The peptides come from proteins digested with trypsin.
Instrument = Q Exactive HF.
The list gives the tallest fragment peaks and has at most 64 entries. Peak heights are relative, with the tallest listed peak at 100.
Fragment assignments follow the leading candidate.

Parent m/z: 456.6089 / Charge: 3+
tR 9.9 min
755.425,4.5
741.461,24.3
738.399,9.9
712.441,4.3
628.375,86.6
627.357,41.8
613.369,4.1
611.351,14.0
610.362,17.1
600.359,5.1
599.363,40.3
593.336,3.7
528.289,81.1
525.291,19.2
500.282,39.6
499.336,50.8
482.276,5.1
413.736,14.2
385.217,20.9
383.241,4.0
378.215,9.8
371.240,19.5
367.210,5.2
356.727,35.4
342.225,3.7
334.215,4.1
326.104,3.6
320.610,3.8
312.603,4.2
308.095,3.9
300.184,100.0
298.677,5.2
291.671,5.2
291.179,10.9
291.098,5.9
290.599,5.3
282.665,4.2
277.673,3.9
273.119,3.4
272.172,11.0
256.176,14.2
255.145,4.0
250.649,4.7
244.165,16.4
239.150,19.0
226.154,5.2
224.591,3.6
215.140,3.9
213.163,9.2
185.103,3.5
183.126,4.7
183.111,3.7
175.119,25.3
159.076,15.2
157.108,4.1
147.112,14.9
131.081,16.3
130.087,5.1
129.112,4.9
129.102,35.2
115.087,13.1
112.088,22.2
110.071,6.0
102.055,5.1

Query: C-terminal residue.
That is lysine (K).

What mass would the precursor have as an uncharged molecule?
The value is 1366.805 Da, the product of (m/z − 1.00728) and 3.

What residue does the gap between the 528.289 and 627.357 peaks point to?
A gap of 99.068 fits valine (V), residue mass 99.068.

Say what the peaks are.
| m/z | ion |
|---|---|
| 102.055 | imm. E |
| 112.088 | imm. R-NH3 |
| 129.102 | y1-H2O+ |
| 129.112 | imm. R |
| 130.087 | y1-NH3+ |
| 147.112 | y1+ |
| 226.154 | y2-H2O+ |
| 244.165 | y2+ |
| 342.225 | b3+ |
| 367.210 | internal-EVR-H2O |
| 383.241 | y3-NH3+ |
| 385.217 | internal-EVR |
| 499.336 | y4+ |
| 528.289 | b5+ |
| 599.363 | a6+ |
| 610.362 | y5-H2O+ |
| 611.351 | b11++ |
| 627.357 | b6+ |
| 628.375 | y5+ |
| 741.461 | y6+ |

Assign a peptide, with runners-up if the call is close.
GKRGEVIEVRPK [99%]

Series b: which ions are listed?
b3, b5, b6 and b11.

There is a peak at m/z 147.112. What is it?
m/z 147.112 = y1+; the last residue (K), charge 1+.